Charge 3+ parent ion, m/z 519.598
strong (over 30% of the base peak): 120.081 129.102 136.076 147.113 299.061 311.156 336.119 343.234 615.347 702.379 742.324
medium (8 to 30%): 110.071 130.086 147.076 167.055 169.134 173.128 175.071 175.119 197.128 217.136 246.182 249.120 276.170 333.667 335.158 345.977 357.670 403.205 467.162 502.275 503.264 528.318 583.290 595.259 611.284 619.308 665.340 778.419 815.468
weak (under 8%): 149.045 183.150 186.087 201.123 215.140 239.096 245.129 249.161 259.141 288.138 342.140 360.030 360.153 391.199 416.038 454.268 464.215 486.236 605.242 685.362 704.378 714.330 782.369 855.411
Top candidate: FKDGYMISSGQPVK, near certain, 99%
Calculated monoisotopic mass: 1555.7705 Da; Explained intensity: 69%; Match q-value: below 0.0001; Measured neutral mass: 1555.772 Da
Ion assignments:
- 147.113: y1
- 246.182: y2
- 343.234: y3
- 528.318: y5
- 615.347: y6
- 702.379: y7
- 815.468: y8
- 276.170: b2
- 391.199: b3
- 611.284: b5
- 742.324: b6
- 855.411: b7
- 129.102: y1-H2O
- 130.086: y1-NH3
- 454.268: y4-NH3
- 259.141: b2-NH3
- 583.290: a5
- 714.330: a6
- 147.076: internal SS-CO
- 169.134: internal PV-CO
- 173.128: internal IS-CO
- 175.071: internal SS
- 186.087: internal GQ
- 197.128: internal PV
- 201.123: internal IS
- 336.119: internal DGY
- 360.153: internal SSGQ
- 464.215: internal KDGY
- 467.162: internal DGYM
- 120.081: Imm-F
- 136.076: Imm-Y
Probably mixed in: YPIYVGGNR, charge 2, m/z 519.77; its peaks: y1 175.119, y4 403.205, y5 502.275, y6 665.340, y7 778.419

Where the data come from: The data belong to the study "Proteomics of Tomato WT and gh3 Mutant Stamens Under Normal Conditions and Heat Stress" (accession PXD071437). The origin of the sample is Solanum lycopersicum. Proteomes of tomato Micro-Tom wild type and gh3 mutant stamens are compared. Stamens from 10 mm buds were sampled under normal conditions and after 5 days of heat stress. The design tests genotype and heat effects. Conditions of this sample: strain: Micro-Tom; material: stamens from 10 mm floral buds. The peptides result from digestion with trypsin. Spectra from Q Exactive.